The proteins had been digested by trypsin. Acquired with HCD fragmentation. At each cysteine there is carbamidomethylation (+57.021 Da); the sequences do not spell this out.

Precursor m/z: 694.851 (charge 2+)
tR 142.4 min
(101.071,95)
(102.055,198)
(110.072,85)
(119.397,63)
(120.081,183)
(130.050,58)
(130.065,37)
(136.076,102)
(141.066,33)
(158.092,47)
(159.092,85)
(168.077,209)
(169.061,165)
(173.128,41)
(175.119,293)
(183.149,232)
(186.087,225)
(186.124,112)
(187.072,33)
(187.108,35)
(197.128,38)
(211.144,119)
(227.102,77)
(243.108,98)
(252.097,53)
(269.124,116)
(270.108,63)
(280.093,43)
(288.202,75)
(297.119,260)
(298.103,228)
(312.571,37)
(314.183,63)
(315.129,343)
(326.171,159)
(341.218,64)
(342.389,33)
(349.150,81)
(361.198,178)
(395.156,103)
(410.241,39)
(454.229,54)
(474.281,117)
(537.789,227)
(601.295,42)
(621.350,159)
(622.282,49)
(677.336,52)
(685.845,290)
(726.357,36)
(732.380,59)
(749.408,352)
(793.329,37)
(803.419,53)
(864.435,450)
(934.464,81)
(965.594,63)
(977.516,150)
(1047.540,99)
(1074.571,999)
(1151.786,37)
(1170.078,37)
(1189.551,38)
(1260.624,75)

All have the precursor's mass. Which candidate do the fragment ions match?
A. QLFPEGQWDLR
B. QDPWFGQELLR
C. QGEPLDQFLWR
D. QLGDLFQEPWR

C fits best. The counts of b and y ions that match are 3 for A, 3 for B, 12 for C and 3 for D.

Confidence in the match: confident, 99%
Assignments:
a1 101.07
imm. E 102.06
imm. F 120.08
a2 158.09
imm. W 159.09
b2-H2O 168.08
b2-NH3 169.06
y1 175.12
int. PL-CO 183.15
b2 186.09
int. GE 187.07
int. PL 211.14
int. EP 227.10
b3-H2O 297.12
b3-NH3 298.10
b3 315.13
int. PLD 326.17
y2 361.20
b4-NH3 395.16
int. PLDQ 454.23
y3 474.28
y8^2 537.79
int. PLDQF 601.30
y4 621.35
b6-H2O 622.28
precursor-H2O^2 685.85
y5-NH3 732.38
y5 749.41
y6 864.44
y7 977.52
y8 1074.57
y10 1260.62